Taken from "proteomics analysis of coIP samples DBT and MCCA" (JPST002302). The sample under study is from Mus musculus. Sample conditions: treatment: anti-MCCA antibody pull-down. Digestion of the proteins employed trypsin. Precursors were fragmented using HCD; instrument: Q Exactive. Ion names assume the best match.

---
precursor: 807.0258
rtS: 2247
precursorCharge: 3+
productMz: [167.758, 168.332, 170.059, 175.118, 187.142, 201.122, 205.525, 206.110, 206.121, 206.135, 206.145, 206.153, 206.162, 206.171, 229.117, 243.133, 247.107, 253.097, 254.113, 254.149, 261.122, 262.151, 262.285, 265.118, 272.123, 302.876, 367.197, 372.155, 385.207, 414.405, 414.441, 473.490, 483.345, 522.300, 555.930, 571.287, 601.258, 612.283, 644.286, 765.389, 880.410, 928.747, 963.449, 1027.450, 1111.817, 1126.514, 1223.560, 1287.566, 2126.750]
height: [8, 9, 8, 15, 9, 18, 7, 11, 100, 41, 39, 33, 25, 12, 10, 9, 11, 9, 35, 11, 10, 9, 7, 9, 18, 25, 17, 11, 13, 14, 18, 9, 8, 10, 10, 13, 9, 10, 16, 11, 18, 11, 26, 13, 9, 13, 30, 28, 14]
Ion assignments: y1 +R 175.118, y2 +S 262.151, y4 +FI 522.300, y6 +EN 765.389, y7 +D 880.410, y8 +M(+15.99) 1027.450, y10 +PY 1287.566, y10^2 644.286, b3 +(+42.01)-AAS 272.123, b4 +L 385.207, b5 +W 571.287, y8-CH4SO 963.449, y9-CH4SO 1126.514, y10-CH4SO 1223.560, y10-CH4SO^2 612.283, b3-H2O 254.113, b4-H2O 367.197
Possible sequences:
1) (+42.01)-AASLWM(+15.99)GDLEPYM(+15.99)DENFISR: 99%
Modified residues: acetylation on the N-terminus, oxidation on M6 and oxidation on M13; Monoisotopic mass: 2418.0508 Da; Precursor error: +2.0 ppm; Share of listed intensity explained: 36%; Cleavages seen: 10 of 19; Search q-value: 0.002; Protein's organism: Mus musculus; Precursor neutral mass: 2418.056 Da